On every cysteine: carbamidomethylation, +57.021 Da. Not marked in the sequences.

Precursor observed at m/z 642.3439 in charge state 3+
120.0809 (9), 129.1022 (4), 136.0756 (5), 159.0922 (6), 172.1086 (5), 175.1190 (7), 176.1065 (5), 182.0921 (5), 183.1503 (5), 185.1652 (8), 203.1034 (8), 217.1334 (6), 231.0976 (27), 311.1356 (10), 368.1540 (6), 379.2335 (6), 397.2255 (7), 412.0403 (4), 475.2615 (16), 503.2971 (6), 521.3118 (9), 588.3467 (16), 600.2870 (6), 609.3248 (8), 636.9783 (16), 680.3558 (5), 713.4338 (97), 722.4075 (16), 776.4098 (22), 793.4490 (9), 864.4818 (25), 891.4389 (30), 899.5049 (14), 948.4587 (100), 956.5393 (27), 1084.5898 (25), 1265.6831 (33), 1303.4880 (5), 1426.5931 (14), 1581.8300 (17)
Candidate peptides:
* TEIPPALAALGDGMITAGAR	99%
Monoisotopic mass: 1924.0088 Da | Mass error: +0.6 ppm | Backbone bonds with an ion: 12 of 19 | Organism: Trichoplusia ni
Annotation: y10 = 948.4587, y9 = 891.4389, b2 = 231.0976, b9 = 864.4818, y8 = 776.4098, y17 = 1581.8300, y5 = 475.2615, y6 = 588.3467, b7 = 722.4075, internal PPALAA = 521.3118, b8 = 793.4490, b6 = 609.3248, a2 = 203.1034, y1 = 175.1190, internal IPPA = 379.2335

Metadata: Species in the dataset: Spodoptera frugiperda and Trichoplusia ni. Sample details: strain: High Five; material: cells; extract: tryptic peptides, high pH reversed-phase prefractionated; method: MaxQuant Andromeda peak list, HCD FTMS. Proteins were subjected to digestion with trypsin. Fragments with a clear isotope pattern were recalculated as singly charged ions.